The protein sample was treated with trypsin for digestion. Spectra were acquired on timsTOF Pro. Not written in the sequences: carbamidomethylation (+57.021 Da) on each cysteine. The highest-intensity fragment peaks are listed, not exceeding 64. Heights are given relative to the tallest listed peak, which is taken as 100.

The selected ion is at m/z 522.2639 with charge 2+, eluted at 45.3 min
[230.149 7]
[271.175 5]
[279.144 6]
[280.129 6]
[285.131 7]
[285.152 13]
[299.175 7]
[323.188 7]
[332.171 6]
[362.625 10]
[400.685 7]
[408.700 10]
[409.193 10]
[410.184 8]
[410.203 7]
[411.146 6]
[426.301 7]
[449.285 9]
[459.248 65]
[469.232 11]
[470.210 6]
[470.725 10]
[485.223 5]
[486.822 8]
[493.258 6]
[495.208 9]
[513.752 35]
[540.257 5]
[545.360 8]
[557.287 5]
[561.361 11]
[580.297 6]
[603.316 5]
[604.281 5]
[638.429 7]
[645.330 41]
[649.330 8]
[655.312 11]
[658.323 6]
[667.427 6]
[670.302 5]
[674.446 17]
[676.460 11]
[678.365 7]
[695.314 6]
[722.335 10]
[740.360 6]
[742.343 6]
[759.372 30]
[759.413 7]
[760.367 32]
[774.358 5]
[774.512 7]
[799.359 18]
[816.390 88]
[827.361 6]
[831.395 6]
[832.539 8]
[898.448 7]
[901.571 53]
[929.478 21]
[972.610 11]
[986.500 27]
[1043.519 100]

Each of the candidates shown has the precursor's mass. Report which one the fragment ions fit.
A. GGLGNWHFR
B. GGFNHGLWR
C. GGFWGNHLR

Option A: GGLGNWHFR. The b and y ions that match come to 8 for A, 2 for B and 2 for C.

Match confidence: confident, 99%
Annotated peaks: [(459.248, "y3"), (645.330, "y4"), (759.372, "y5"), (816.390, "y6"), (408.700, "y6++"), (929.478, "y7"), (986.500, "y8"), (722.335, "b7"), (742.343, "y5-NH3"), (799.359, "y6-NH3"), (513.752, "precursor-NH3++"), (1043.519, "precursor"), (495.208, "GNWH internal")]